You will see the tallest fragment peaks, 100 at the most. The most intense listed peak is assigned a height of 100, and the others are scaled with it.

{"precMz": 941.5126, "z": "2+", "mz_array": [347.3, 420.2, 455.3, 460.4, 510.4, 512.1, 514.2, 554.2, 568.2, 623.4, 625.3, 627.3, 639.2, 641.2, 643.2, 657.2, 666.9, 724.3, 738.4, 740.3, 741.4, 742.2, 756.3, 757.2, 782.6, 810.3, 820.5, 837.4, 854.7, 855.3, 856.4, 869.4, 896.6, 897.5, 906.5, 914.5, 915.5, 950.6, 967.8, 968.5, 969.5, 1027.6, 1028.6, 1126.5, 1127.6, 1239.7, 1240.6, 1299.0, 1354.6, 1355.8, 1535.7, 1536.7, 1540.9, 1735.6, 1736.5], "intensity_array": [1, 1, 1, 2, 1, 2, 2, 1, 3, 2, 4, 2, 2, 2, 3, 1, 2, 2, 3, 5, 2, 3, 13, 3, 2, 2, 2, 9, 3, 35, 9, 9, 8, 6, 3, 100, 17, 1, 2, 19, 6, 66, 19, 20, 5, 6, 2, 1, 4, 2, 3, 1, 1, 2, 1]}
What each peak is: 514.2: y(9)++, 625.3: b(6)-H2O, 643.2: b(6), 738.4: b(7)-H2O, 756.3: b(7), 757.2: b(7) M+1, 820.5: y(15)++, 837.4: b(8)-H2O, 855.3: b(8), 856.4: b(8) M+1, 914.5: y(8), 915.5: y(8) M+1, 968.5: b(9), 969.5: b(9) M+1, 1027.6: y(9), 1028.6: y(9) M+1, 1126.5: y(10), 1127.6: y(10) M+1, 1239.7: y(11), 1240.6: y(11) M+1, 1354.6: y(12), 1535.7: b(14), 1536.7: b(14) M+1
Peptide matches:
1. LEVDADLVIPNQDLSLK, 0.99
Mods: none | Monoisotopic mass: 1881.0095 Da | Error: +0.6 ppm | Share of listed intensity explained: 82% | Backbone bonds with an ion: 7 of 16 | Precursor neutral mass: 1881.011 Da | Stretches of unproven order: L1-E2, V3-A5, P10-L14, S15-K17

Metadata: The sample was obtained from Bacillus subtilis subsp. subtilis str. 168. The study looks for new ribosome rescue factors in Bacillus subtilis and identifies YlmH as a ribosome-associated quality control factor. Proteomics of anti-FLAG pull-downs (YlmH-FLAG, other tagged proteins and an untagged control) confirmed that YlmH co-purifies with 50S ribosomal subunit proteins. Experimental condition: strain: 168; material: cells; medium: LB; extract: anti-FLAG affinity pull-down, in-gel tryptic digest. Peptides were generated by digestion with trypsin. Note that the instrument was Q Exactive Plus. Fragment tolerance: 0.5 m/z.